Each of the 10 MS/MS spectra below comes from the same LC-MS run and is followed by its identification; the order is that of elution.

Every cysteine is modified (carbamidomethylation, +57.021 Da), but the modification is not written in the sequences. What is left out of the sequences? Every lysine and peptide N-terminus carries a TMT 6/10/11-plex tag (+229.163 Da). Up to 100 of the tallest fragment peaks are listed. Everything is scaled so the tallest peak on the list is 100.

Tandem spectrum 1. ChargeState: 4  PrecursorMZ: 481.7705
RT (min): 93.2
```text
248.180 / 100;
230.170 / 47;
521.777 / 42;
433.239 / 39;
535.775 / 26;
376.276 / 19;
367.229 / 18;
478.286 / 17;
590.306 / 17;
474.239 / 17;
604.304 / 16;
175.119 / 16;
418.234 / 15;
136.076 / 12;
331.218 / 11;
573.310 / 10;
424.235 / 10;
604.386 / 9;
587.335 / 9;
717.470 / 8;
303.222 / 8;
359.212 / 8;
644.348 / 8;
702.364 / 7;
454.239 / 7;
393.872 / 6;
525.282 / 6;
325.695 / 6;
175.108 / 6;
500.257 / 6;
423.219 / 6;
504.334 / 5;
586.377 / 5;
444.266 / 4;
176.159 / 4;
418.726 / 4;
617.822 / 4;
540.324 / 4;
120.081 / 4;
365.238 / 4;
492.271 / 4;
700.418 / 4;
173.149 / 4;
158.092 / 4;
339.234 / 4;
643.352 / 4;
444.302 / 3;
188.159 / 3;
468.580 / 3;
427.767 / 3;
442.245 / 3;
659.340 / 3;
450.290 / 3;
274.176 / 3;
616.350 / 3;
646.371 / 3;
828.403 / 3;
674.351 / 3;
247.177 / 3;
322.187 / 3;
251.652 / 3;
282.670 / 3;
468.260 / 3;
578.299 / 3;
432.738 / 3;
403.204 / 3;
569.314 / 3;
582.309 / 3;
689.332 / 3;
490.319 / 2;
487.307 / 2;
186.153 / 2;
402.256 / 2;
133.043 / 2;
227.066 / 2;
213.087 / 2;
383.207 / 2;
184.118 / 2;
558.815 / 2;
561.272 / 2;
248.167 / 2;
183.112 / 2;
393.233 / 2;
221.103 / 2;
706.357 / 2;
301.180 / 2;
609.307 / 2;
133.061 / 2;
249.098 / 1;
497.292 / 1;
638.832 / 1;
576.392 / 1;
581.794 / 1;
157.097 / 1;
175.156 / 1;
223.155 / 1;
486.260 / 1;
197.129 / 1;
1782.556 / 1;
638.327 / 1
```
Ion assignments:
mz,ion
376.28,y1
604.39,y3
717.47,y4
427.77,y5++
540.32,y8++
359.21,b1
474.24,b2
561.27,b3
689.33,b4
423.22,b5++
500.26,b7++
535.78,b8++
604.30,b9++
403.20,b9+++
586.38,y3-H2O
828.40,b5-NH3
331.22,a1
322.19,int(AHL)
230.17,cleaved tag
Leading candidate: EDSQRPGAHLT[Formyl]VK
Match confidence: 90%
Explained intensity: 28%
Neutral mass: 1923.053 Da

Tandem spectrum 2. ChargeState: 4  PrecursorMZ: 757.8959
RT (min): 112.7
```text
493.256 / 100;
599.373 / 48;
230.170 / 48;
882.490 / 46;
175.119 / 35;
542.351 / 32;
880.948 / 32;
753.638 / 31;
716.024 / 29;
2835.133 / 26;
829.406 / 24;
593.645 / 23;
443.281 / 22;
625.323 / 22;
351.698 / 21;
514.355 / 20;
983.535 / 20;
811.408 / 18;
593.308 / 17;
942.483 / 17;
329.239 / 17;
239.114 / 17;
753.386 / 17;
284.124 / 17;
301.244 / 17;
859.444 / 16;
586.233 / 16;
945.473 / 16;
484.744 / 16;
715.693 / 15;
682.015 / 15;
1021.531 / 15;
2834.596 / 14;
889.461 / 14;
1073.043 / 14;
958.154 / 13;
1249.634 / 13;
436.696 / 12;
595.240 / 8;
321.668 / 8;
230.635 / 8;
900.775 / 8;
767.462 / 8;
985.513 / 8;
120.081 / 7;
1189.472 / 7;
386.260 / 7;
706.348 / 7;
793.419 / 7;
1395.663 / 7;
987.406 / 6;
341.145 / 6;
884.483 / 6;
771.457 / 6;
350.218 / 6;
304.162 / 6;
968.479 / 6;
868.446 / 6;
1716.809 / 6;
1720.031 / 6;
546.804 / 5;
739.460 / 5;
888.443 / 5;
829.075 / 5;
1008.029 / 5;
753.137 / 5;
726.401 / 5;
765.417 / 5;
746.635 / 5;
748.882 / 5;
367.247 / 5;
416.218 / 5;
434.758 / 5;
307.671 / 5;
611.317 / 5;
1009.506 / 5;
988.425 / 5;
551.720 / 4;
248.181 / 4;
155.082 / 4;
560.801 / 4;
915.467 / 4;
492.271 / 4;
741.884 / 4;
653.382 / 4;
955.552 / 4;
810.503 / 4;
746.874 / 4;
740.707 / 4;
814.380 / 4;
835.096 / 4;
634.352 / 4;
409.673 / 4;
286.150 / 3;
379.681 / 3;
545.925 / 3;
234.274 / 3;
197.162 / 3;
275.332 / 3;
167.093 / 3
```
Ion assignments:
mz,ion
175.12,y1
304.16,y2
230.64,y3++
351.70,y5++
416.22,y6++
985.51,y8
493.26,y8++
706.35,y12++
889.46,y15++
682.02,y17+++
1073.04,y18++
715.69,y18+++
829.08,y22+++
329.24,b1
386.26,b2
443.28,b3
542.35,b4
599.37,b5
767.46,b7
882.49,b8
983.54,b9
560.80,b10++
1249.63,b11
625.32,b11++
1021.53,b18++
286.15,y2-H2O
968.48,y8-NH3
484.74,y8-NH3++
880.95,y15-NH3++
945.47,y16-NH3++
301.24,a1
514.36,a4
753.14,precursor-NH3++++
155.08,int(GP)
239.11,int(TH)
284.12,int(PAD)
341.15,int(GPAD)
367.25,int(PLR)
230.17,cleaved tag
716.02,y18+++ M+1
753.39,precursor-NH3++++ M+1
753.64,precursor-NH3++++ M+2
829.41,y22+++ M+1
Leading candidate: VGGVGPADTHEPLRPEAEPGELERER as its M+2 isotope
Match confidence: 99%
Explained intensity: 67%
Neutral mass: 3027.554 Da (M+2 peak)

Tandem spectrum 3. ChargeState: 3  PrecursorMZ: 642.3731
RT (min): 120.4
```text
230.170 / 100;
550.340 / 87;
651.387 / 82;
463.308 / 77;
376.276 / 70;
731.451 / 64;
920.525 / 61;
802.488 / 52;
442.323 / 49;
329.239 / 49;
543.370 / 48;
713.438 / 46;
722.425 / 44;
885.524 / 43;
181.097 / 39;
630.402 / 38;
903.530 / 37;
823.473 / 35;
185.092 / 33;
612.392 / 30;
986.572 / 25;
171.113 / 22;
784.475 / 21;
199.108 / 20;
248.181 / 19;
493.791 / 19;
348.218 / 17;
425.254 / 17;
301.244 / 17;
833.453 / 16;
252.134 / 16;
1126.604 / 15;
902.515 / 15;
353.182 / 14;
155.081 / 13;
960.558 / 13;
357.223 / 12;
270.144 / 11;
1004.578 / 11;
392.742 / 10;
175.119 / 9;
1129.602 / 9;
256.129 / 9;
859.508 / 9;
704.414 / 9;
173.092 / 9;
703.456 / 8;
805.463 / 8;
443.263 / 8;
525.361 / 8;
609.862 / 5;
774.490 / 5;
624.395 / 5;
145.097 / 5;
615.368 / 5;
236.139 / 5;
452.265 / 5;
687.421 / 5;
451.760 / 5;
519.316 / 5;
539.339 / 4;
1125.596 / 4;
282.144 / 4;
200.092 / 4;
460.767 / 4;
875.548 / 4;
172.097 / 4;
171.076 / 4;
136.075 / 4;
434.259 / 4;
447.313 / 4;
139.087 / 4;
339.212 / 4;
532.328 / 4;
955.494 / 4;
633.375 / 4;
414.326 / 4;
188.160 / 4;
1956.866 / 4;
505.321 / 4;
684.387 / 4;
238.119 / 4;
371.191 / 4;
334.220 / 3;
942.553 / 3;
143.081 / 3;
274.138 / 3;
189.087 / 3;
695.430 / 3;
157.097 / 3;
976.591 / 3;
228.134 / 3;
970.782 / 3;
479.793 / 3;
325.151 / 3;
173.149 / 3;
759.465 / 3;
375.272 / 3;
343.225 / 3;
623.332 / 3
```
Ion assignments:
mz,ion
376.28,y1
463.31,y2
550.34,y3
651.39,y4
722.43,y5
823.47,y6
920.53,y7
460.77,y7++
329.24,b1
442.32,b2
543.37,b3
630.40,b4
731.45,b5
802.49,b6
903.53,b7
1004.58,b8
532.33,y3-H2O
633.38,y4-H2O
704.41,y5-H2O
805.46,y6-H2O
902.52,y7-H2O
451.76,y7-H2O++
525.36,b3-H2O
612.39,b4-H2O
713.44,b5-H2O
784.48,b6-H2O
885.52,b7-H2O
986.57,b8-H2O
301.24,a1
414.33,a2
703.46,a5
774.49,a6
976.59,a8
145.10,int(TA-CO)
155.08,int(TA-H2O)
171.08,int(TS-H2O)
171.11,int(TP-CO)
173.09,int(TA)
181.10,int(TP-H2O)
189.09,int(TS)
199.11,int(TP)
252.13,int(PTA-H2O)
256.13,int(TAT-H2O)
270.14,int(PTA)
274.14,int(TAT)
371.19,int(ATTP)
230.17,cleaved tag
452.27,y7-H2O++ M+1
Leading candidate: VLTSTATTPTATSSK as its M+1 isotope
Match confidence: 99%
Explained intensity: 79%
Neutral mass: 1924.097 Da (M+1 peak)

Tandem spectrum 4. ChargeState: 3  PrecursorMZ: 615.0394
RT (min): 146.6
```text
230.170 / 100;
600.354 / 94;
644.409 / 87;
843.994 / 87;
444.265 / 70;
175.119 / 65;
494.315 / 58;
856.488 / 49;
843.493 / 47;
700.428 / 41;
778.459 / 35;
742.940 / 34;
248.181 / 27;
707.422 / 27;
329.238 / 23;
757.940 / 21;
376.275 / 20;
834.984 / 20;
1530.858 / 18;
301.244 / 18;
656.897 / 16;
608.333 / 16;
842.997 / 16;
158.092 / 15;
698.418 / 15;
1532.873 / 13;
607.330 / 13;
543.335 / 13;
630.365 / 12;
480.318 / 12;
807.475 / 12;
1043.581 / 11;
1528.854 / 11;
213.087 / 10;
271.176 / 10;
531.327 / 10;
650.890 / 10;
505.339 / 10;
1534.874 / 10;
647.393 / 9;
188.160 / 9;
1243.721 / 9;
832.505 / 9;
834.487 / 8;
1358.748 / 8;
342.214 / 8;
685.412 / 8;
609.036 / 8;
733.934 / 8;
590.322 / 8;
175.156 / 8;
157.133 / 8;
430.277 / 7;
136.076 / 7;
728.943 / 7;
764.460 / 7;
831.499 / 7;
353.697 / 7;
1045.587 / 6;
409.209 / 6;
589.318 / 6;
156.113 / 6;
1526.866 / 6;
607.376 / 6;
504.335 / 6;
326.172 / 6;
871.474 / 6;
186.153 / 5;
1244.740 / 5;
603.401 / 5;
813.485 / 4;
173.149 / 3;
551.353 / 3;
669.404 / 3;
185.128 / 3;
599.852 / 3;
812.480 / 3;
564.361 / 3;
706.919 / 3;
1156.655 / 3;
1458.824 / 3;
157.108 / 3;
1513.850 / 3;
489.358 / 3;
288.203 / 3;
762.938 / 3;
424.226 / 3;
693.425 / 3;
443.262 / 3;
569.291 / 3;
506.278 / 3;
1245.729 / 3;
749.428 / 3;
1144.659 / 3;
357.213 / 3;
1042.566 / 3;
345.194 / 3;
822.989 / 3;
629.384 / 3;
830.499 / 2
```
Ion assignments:
mz,ion
175.12,y1
288.20,y2
430.28,y4
531.33,y5
644.41,y6
856.49,y8
607.38,y9++
650.89,y10++
700.43,y11++
757.94,y12++
329.24,b1
444.27,b2
543.34,b3
630.37,b4
494.32,b5++
600.35,b7++
656.90,b8++
707.42,b9++
742.94,b10++
778.46,b11++
157.11,y1-H2O
158.09,y1-NH3
271.18,y2-NH3
342.21,y3-NH3
749.43,y12-NH3++
698.42,b9-H2O++
733.93,b10-H2O++
301.24,a1
609.04,precursor-H2O+++
157.13,int(AL-CO)
185.13,int(AL)
213.09,int(PD)
326.17,int(PDL)
357.21,int(LTAA)
569.29,int(PDLTAA)
230.17,cleaved tag
Leading candidate: VDVSKPDLTAALR
Match confidence: 99%
Explained intensity: 61%
Neutral mass: 1842.096 Da
Termini: one end was not made by the enzyme

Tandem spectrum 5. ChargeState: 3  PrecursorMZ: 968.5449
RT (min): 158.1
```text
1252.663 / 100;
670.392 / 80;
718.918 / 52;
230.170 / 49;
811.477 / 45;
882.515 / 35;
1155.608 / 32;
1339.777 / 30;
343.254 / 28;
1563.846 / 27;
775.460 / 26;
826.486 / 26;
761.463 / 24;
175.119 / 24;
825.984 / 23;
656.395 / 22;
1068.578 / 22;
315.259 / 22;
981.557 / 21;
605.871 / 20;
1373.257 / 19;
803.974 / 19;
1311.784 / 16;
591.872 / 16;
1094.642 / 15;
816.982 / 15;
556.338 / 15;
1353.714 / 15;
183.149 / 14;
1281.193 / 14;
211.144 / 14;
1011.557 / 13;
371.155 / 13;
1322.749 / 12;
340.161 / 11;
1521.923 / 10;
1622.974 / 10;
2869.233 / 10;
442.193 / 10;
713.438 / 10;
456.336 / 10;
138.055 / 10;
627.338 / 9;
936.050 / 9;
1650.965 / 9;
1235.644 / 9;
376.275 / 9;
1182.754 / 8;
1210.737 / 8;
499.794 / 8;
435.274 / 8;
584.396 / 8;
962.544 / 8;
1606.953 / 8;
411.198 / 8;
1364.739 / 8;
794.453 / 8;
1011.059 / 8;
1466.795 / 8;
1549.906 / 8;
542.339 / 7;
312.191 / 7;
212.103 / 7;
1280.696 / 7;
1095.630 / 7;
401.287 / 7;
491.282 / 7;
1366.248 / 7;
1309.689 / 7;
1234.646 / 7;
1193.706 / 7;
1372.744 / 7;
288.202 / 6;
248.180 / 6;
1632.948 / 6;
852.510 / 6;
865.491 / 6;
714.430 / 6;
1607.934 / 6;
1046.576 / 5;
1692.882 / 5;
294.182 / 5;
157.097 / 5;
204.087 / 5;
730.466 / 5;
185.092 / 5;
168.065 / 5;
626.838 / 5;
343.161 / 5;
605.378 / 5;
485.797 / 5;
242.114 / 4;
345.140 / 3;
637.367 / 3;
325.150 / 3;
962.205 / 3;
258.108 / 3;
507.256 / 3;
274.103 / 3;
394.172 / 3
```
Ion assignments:
mz,ion
175.12,y1
288.20,y2
401.29,y3
714.43,y6
811.48,y7
882.52,y8
1011.56,y9
1068.58,y10
1155.61,y11
1252.66,y12
626.84,y12++
1353.71,y13
1466.80,y14
1563.85,y15
1692.88,y16
1280.70,y23++
343.25,b1
456.34,b2
584.40,b3
713.44,b4
435.27,b5++
499.79,b6++
556.34,b7++
1210.74,b8
605.87,b8++
1339.78,b9
670.39,b9++
718.92,b10++
1549.91,b11
775.46,b11++
1650.97,b12
825.98,b12++
1011.06,b16++
1046.58,b17++
794.45,y7-NH3
865.49,y8-NH3
1234.65,y12-H2O
1235.64,y12-NH3
852.51,b5-NH3
981.56,b6-NH3
491.28,b6-NH3++
1094.64,b7-NH3
1193.71,b8-NH3
1322.75,b9-NH3
1632.95,b12-H2O
816.98,b12-H2O++
315.26,a1
1311.78,a9
1521.92,a11
1622.97,a12
962.21,precursor-H2O+++
157.10,int(PS-CO)
183.15,int(PL-CO)
185.09,int(PS)
211.14,int(PL)
212.10,int(PN)
242.11,int(PSG)
258.11,int(QE)
274.10,int(SGE)
294.18,int(PLT-H2O)
312.19,int(PLT)
340.16,int(PNQ)
343.16,int(TPSG)
345.14,int(SGEA)
371.16,int(PSGE)
411.20,int(APNQ)
442.19,int(PSGEA)
637.37,int(PNQALL)
230.17,cleaved tag
627.34,y12++ M+1
826.49,b12++ M+1
962.54,precursor-H2O+++ M+1
1281.19,y23++ M+1
Leading candidate: LLQERELVEPLTPSGEAPNQALLR as its M+1 isotope
Match confidence: 99%
Explained intensity: 82%
Neutral mass: 2902.613 Da (M+1 peak)

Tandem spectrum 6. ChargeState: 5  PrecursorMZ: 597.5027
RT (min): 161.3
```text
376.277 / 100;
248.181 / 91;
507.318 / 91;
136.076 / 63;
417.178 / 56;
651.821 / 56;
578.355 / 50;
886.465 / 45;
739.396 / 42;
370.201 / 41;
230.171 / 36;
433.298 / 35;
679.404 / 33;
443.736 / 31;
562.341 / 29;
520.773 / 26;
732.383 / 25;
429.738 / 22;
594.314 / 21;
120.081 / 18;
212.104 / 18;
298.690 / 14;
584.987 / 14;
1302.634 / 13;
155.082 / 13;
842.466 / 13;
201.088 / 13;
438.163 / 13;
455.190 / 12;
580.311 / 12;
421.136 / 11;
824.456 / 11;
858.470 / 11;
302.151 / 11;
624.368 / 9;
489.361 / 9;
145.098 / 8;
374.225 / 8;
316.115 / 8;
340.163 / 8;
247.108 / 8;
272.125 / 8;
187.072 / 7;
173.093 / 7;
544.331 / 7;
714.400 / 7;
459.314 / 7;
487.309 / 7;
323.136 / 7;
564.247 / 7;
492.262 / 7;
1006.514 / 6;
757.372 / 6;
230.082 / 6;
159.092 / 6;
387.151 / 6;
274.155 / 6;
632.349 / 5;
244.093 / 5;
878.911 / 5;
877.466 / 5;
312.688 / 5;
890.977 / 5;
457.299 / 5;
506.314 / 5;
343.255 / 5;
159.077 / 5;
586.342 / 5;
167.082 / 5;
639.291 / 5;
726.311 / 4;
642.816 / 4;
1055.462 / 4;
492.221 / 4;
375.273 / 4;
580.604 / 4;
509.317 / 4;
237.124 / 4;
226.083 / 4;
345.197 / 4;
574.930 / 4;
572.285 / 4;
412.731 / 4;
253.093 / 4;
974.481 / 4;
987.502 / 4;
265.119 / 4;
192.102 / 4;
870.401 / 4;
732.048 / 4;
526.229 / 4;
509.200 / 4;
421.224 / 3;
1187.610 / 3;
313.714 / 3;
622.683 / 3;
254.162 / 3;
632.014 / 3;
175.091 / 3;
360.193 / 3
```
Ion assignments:
mz,ion
376.28,y1
507.32,y2
254.16,y2++
578.36,y3
679.40,y4
842.47,y5
374.23,b2
487.31,b3
624.37,b4
312.69,b4++
739.40,b5
370.20,b5++
886.47,b6
443.74,b6++
492.26,b7++
520.77,b8++
1187.61,b9
1302.63,b10
651.82,b10++
757.37,b12++
878.91,b14++
824.46,y5-H2O
412.73,y5-H2O++
642.82,b10-H2O++
870.40,b14-NH3++
459.31,a3
858.47,a6
145.10,int(TA-CO)
155.08,int(PG)
159.08,int(DA-CO)
173.09,int(TA)
187.07,int(DA)
201.09,int(AE)
212.10,int(PN)
237.12,int(YT-CO)
244.09,int(QD)
247.11,int(YT-H2O)
253.09,int(HD)
265.12,int(YT)
272.13,int(AEA)
302.15,int(FPG)
316.12,int(DAE)
340.16,int(PNQ)
387.15,int(DAEA)
417.18,int(DFPG)
455.19,int(DPNQ)
526.23,int(PNQDA)
120.08,immonium F
136.08,immonium Y
230.17,cleaved tag
Leading candidate: GSIHDFPGFDPNQDAEALYTAMK as its M+1 isotope
Match confidence: 99%
Explained intensity: 67%
Neutral mass: 2982.477 Da (M+1 peak)

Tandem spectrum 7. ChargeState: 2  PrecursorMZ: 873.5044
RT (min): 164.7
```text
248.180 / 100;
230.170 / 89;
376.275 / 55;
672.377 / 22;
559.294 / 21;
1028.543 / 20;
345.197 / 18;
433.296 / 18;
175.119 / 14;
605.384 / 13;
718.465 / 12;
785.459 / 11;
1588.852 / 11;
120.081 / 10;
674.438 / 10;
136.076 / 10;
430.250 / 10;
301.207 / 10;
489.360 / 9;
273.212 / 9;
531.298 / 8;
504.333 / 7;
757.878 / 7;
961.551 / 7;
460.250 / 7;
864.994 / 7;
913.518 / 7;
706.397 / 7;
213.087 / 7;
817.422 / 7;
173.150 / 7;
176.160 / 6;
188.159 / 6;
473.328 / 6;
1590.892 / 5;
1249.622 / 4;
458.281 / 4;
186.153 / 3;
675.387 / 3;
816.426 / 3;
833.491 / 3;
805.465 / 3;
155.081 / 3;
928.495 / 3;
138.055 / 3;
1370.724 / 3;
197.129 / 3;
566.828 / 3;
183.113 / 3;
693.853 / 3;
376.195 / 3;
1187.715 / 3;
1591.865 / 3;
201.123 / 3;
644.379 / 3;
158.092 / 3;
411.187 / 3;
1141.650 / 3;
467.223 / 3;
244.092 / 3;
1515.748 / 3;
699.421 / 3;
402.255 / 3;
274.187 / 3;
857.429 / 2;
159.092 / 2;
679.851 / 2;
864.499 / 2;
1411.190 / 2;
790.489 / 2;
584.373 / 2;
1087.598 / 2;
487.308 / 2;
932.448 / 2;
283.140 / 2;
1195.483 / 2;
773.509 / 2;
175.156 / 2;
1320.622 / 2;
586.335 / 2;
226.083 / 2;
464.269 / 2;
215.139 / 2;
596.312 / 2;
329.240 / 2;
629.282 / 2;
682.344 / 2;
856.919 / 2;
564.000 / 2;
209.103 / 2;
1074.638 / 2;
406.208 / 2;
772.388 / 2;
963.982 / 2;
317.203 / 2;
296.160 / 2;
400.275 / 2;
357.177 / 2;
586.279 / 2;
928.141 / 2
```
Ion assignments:
mz,ion
376.28,y1
504.33,y2
605.38,y3
718.47,y4
833.49,y5
961.55,y6
1074.64,y7
1187.72,y8
301.21,b1
430.25,b2
559.29,b3
672.38,b4
785.46,b5
913.52,b6
1028.54,b7
1370.72,b10
487.31,y2-NH3
273.21,a1
402.26,a2
531.30,a3
644.38,a4
864.50,precursor-H2O++
864.99,precursor-NH3++
357.18,int(IQD)
230.17,cleaved tag
Leading candidate: AEELIQDITQK
Match confidence: 99%
Explained intensity: 45%
Neutral mass: 1744.994 Da
Termini: one end was not made by the enzyme

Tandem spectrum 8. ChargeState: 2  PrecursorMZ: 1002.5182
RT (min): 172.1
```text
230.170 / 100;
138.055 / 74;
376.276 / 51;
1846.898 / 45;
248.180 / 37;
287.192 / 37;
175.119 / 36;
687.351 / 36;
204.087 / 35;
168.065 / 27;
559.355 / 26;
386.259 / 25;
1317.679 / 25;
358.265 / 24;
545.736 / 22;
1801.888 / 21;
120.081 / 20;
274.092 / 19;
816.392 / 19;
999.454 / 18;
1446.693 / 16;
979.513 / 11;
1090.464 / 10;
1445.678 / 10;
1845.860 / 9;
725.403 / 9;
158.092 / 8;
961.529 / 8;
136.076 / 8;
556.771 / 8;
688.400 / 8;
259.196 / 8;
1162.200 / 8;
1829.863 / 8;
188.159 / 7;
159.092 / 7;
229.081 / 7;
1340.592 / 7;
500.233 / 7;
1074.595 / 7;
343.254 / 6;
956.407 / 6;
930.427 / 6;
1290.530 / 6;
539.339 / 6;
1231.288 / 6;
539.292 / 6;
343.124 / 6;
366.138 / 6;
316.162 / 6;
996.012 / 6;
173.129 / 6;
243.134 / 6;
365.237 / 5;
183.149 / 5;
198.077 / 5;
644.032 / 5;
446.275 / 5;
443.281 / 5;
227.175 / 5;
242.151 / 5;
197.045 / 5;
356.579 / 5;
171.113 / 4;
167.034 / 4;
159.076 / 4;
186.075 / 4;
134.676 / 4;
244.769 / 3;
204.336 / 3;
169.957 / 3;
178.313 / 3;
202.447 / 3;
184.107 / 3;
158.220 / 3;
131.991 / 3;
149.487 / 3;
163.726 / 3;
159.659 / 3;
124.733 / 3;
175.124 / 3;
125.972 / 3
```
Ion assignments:
mz,ion
175.12,y1
446.28,y4
559.36,y5
688.40,y6
1074.60,y9
1317.68,y11
287.19,b1
386.26,b2
443.28,b3
687.35,b5
816.39,b6
930.43,b7
1090.46,b8
1445.68,b11
158.09,y1-NH3
316.16,y3-NH3
259.20,a1
358.27,a2
230.17,cleaved tag
1446.69,b11 M+1
Leading candidate: GVGT[Formyl]DENCLIEILASR
Match confidence: 90%
Explained intensity: 39%
Neutral mass: 2003.022 Da

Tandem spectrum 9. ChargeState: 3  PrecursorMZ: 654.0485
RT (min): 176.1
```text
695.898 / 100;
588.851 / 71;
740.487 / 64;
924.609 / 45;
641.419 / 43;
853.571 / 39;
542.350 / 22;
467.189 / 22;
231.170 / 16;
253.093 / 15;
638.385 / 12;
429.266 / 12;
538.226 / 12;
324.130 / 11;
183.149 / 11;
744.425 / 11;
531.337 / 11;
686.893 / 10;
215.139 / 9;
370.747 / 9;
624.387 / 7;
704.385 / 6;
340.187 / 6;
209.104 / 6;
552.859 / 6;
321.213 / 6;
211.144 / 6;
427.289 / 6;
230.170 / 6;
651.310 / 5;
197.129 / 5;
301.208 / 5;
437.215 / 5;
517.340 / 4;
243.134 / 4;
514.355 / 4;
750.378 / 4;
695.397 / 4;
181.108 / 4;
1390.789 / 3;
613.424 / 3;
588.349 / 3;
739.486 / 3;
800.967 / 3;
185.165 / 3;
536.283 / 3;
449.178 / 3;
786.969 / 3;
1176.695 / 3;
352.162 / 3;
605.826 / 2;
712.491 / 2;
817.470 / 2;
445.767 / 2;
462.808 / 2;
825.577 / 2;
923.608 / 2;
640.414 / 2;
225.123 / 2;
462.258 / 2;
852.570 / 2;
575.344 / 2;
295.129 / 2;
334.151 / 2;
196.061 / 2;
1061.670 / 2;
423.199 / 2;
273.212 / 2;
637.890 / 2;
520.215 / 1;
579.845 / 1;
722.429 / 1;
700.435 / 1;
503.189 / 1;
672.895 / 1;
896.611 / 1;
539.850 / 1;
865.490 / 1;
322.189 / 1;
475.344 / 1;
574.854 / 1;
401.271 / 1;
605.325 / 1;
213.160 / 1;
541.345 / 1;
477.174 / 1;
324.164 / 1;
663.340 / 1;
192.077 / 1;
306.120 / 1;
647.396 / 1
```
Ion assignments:
mz,ion
231.17,y2
301.21,b1
429.27,b2
542.35,b3
641.42,b4
740.49,b5
853.57,b6
924.61,b7
1061.67,b8
531.34,b8++
1176.70,b9
588.85,b9++
638.39,b10++
1390.79,b11
695.90,b11++
744.43,b12++
800.97,b13++
865.49,b14++
213.16,y2-H2O
624.39,b4-NH3
579.85,b9-H2O++
686.89,b11-H2O++
273.21,a1
401.27,a2
514.36,a3
613.42,a4
712.49,a5
825.58,a6
896.61,a7
181.11,int(AH-CO)
183.15,int(PI-CO)
209.10,int(AH)
211.14,int(PI)
215.14,int(IE-CO)
225.12,int(IE-H2O)
243.13,int(IE)
253.09,int(HD)
322.19,int(IAH)
324.13,int(AHD)
340.19,int(PIE)
352.16,int(HDV)
423.20,int(AHDV)
437.22,int(IAHD)
467.19,int(HDVD)
230.17,cleaved tag
Leading candidate: AQLVVIAHDVDPIELV
Match confidence: 99%
Explained intensity: 83%
Neutral mass: 1959.124 Da
Termini: one end was not made by the enzyme

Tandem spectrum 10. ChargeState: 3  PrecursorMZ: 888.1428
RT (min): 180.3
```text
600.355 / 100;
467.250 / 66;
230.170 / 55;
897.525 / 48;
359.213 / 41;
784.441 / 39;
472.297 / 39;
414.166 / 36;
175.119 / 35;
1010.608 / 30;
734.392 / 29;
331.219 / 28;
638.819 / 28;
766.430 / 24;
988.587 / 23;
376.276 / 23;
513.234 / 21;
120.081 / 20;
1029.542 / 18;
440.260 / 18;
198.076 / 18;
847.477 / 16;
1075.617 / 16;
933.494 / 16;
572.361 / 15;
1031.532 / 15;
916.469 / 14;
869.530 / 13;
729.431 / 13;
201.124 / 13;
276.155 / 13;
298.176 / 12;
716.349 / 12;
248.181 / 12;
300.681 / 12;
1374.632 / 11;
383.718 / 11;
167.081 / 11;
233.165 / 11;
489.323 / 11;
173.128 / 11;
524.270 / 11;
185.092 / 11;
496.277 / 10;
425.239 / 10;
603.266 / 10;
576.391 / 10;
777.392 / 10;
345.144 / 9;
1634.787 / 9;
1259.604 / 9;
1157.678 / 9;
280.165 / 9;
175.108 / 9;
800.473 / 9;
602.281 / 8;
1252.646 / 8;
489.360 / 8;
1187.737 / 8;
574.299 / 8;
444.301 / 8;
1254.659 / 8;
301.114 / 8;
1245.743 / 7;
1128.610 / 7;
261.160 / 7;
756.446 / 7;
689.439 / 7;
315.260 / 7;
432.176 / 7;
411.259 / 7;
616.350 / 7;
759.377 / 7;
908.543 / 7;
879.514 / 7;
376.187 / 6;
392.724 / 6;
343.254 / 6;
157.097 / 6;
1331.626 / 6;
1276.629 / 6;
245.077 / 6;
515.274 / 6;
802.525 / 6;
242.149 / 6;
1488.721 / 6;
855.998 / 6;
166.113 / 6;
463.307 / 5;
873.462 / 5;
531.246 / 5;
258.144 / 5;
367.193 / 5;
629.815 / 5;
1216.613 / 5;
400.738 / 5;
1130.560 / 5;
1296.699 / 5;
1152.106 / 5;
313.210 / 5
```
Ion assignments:
mz,ion
175.12,y1
331.22,y2
166.11,y2++
367.19,y5++
933.49,y7
467.25,y7++
574.30,y9++
1276.63,y10
638.82,y10++
1031.53,y17++
1152.11,y19++
359.21,b1
472.30,b2
600.36,b3
784.44,b5
897.53,b6
1010.61,b7
1157.68,b8
313.21,y2-H2O
602.28,y4-H2O
603.27,y4-NH3
716.35,y5-NH3
916.47,y7-NH3
1130.56,y9-NH3
1259.60,y10-NH3
629.82,y10-H2O++
1374.63,y11-NH3
1634.79,y13-NH3
766.43,b5-H2O
879.51,b6-H2O
444.30,a2
572.36,a3
756.45,a5
869.53,a6
157.10,int(PS-CO)
167.08,int(PS-H2O)
173.13,int(SI-CO)
185.09,int(PS)
201.12,int(SI)
233.17,int(IF-CO)
242.15,int(LQ)
245.08,int(DE)
261.16,int(IF)
280.17,int(PSI-H2O)
298.18,int(PSI)
376.19,int(FID)
411.26,int(PSII)
120.08,immonium F
230.17,cleaved tag
Leading candidate: ELQPSIIFIDEVDSLLCERR as its M+1 isotope
Match confidence: 99%
Explained intensity: 62%
Neutral mass: 2661.407 Da (M+1 peak)

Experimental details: The sample was sourced from Homo sapiens. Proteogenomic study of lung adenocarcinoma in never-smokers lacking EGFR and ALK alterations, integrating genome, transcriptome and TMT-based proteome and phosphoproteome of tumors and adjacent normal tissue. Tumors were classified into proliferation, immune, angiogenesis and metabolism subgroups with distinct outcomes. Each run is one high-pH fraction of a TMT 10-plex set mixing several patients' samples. Sample conditions: material: lung tissue; clinical group: never-smoker lung adenocarcinoma without EGFR or ALK alteration; extract: tryptic peptides, high-pH reversed-phase fraction, global proteome; fraction: 14. Digestion: trypsin. The instrument was Q Exactive, and the fragmentation method was HCD.